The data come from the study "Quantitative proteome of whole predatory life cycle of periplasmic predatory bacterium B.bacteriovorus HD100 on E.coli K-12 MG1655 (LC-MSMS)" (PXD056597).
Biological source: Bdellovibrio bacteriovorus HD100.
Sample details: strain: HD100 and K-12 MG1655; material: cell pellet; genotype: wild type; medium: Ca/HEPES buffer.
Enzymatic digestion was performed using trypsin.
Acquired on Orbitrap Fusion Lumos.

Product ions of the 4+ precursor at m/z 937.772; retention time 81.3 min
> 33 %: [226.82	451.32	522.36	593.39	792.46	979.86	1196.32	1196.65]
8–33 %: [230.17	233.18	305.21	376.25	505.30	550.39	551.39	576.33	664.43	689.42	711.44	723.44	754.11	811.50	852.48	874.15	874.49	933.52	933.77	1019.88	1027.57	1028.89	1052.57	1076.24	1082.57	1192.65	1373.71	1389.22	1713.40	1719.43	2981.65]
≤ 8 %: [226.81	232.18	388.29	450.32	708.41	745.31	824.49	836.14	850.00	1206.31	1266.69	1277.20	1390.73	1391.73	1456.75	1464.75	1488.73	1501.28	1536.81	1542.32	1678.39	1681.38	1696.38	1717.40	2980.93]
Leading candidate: [TMTpro]-AEALYTEIAK[TMTpro]K[TMTpro]EDMNTTDFAAAK[TMTpro]
Est. probability: 0.99
Modifications: a TMTpro tag on the N-terminus, a TMTpro tag on K10, a TMTpro tag on K11 and a TMTpro tag on K23 | Formula: C142[13C]28H275N31[15N]8O51S | Share of listed intensity explained: 55% | Bond coverage: 19 of 22 | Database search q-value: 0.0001 | Species: Bdellovibrio bacteriovorus
Ions assigned: intact tag 305.21; b1 376.25; y1 451.32; b2 505.30; y2 522.36; b3 576.33; y3 593.39; y4 664.43; b4 689.42; b12³⁺ 754.11; b13³⁺ 792.46; y5 811.50; a5 824.49; b14³⁺ 836.14; b10²⁺ 850.00; b5 852.48; b15³⁺ 874.15; b15³⁺ iso1 874.49; parent-NH3⁴⁺ 933.52; parent-NH3⁴⁺ iso1 933.77; b18³⁺ 979.86; y7 1027.57; b19³⁺ 1028.89; b20³⁺ 1052.57; b21³⁺ 1076.24; b7 1082.57; b9 1266.69; y15²⁺ 1277.20; y10 1373.71; y11 1488.73; y22-NH3²⁺ 1678.39